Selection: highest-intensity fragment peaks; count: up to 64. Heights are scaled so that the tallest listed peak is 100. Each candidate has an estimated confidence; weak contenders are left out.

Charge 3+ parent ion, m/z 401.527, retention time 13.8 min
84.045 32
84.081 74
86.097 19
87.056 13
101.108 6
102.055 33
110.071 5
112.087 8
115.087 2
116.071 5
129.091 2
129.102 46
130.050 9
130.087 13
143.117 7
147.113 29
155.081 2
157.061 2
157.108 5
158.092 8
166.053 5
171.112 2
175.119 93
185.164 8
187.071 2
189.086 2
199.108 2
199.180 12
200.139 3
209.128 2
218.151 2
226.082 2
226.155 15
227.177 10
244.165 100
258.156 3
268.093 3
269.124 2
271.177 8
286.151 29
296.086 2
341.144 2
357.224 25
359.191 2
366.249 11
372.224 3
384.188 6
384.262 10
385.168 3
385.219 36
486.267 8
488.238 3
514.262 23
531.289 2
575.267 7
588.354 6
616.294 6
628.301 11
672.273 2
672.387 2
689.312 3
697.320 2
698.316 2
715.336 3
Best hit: REVENSEDPK [confident]
Modifications: none | Elemental formula: C48H79N15O21 | Calculated mass: 1201.5575 Da | Matched intensity: 66% | Backbone bonds with an ion: 8 of 9 | Protein: Vinculin (VCL, P18206) | Protein's organism: Homo sapiens | Precursor neutral mass: 1201.559 Da | Order not fixed by the main ion series: R1-E2
What each peak is: 147.11 is y1, 244.17 is y2, 359.19 is y3, 488.24 is y4, 575.27 is y5, 689.31 is y6, 286.15 is b2, 385.22 is b3, 514.26 is b4, 628.30 is b5, 715.34 is b6, 129.10 is y1-H2O, 130.09 is y1-NH3, 226.16 is y2-H2O, 269.12 is b2-NH3, 697.32 is b6-H2O, 698.32 is b6-NH3, 258.16 is a2, 357.22 is a3, 486.27 is a4, 84.05 is E-H2O immonium, 84.08 is K-NH3 immonium, 87.06 is N immonium, 101.11 is K immonium, 102.06 is E immonium, 112.09 is R-NH3 immonium

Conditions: The sample originates from Homo sapiens. Sample conditions: material: cell line; strain: OVKATE. For digestion, trypsin was used. Method used for fragmentation: HCD.